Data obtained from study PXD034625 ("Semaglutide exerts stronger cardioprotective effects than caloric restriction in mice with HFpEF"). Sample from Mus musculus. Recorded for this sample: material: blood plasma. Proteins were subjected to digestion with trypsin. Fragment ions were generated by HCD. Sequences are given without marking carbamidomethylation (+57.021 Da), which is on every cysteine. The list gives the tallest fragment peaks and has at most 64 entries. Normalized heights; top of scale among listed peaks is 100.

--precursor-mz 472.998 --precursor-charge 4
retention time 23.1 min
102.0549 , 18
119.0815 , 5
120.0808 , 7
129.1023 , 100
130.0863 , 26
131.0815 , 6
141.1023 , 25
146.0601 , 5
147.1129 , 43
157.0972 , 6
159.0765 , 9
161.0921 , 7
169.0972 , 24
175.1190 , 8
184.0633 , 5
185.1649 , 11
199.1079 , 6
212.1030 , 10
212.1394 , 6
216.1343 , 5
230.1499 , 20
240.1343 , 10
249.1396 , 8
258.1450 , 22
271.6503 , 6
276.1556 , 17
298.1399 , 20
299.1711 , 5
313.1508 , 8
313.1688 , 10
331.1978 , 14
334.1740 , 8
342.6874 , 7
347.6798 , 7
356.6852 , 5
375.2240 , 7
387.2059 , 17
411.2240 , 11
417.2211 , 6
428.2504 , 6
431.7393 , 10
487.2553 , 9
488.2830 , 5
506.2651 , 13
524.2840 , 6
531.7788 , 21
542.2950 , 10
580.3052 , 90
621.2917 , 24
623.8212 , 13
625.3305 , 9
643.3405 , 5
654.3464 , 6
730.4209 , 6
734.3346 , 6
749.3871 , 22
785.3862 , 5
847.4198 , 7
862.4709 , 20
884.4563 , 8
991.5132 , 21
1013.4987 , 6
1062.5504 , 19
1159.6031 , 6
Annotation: 129.1023 y1-H2O | 580.3052 y10(2+) | 147.1129 y1 | 130.0863 y1-NH3 | 141.1023 int PA-CO | 621.2917 y5 | 169.0972 int PA | 749.3871 y6 | 258.1450 y2-H2O | 531.7788 y9(2+) | 991.5132 y8 | 298.1399 int PAE | 230.1499 b2 | 862.4709 y7 | 1062.5504 y9 | 102.0549 immonium E | 276.1556 y2 | 387.2059 y10(3+) | 331.1978 b3 | 623.8212 y11(2+) | 506.2651 y4 | 411.2240 b4-NH3 | 542.2950 b5 | 431.7393 y7(2+) | 313.1688 b6-H2O(2+) | 212.1030 int PN | 625.3305 b6-H2O | 487.2553 y8-H2O(2+) | 313.1508 int TPN | 375.2240 y3 | 157.0972 b3-H2O(2+) | 271.6503 b5(2+) | 199.1079 int TP | 428.2504 b4 | 654.3464 int PAELKD | 1159.6031 y10 | 524.2840 b5-H2O | 212.1394 b2-H2O | 356.6852 b7-H2O(2+) | 643.3405 b6
Rank 1: TKTPNTSPAELKDMVEK (99%)
Modified residues: none | Formula: C80H137N21O29S | Explained intensity: 82% | Bonds covered: 15 of 16 | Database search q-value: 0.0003 | Protein: Vitamin D-binding protein (Gc, P21614) | Taxon: Mus musculus